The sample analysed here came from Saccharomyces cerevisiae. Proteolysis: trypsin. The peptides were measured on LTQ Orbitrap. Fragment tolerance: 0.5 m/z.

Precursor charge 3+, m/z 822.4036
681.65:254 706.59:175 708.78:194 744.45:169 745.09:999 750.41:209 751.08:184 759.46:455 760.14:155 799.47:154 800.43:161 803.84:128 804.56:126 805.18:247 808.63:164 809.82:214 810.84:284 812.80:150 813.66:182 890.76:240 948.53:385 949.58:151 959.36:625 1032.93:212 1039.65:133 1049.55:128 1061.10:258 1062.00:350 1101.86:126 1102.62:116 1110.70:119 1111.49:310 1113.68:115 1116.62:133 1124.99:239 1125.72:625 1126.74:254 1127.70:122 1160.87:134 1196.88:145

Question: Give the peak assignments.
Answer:
| m/z | ion |
|---|---|
| 681.65 | y6 |
| 809.82 | y7 +K |
| 1039.65 | y9 +DD |
| 890.76 | y16^2 |
| 959.36 | y17^2 +H |
| 1032.93 | y18^2 +F |
| 799.47 | b7 |
| 1113.68 | b10 +ANE |
| 1110.70 | b20^2 |

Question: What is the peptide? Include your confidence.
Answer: SEQGFHLANELLSDDKYSANVK
Conf.: secure, 99%